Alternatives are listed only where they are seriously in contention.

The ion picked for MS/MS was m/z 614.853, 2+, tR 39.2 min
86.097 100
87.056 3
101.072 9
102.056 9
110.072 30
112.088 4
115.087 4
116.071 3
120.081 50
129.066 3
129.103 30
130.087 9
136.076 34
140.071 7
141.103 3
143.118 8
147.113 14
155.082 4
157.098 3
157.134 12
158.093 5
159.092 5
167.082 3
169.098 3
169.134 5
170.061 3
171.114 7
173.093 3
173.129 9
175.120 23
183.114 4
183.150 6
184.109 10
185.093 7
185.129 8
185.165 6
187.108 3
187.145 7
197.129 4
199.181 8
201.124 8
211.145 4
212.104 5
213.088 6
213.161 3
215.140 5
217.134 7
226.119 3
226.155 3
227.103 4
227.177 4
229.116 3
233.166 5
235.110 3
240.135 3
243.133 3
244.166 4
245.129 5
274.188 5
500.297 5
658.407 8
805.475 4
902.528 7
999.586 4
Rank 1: QTPPFWILAR, 0.99
Calculated monoisotopic mass: 1227.6764 Da
Explained intensity: 41%
Bonds covered: 5 of 9
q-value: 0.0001
Species: Cavia porcellus
Stretches of unproven order: Q1-T2, W6-A9
Peaks accounted for: 86.097 (imm(L/I)), 101.072 (a1), 112.088 (imm(R-17)), 120.081 (imm(F)), 158.093 (y1-17), 159.092 (imm(W)), 175.120 (y1), 212.104 (b2-18), 213.088 (b2-17), 500.297 (y8^2), 658.407 (y5), 805.475 (y6), 902.528 (y7), 999.586 (y8)

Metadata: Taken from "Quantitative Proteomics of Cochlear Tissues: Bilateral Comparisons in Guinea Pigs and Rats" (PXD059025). Species in the dataset: Rattus norvegicus and Cavia porcellus. Experimental condition: run type: fraction series; material: cochlea (whole tissue); health: healthy; extract: SDS-PAGE in-gel trypsin digest; fraction: gel slice 4. Digest: trypsin. Precursors were fragmented using HCD; instrument: Q Exactive.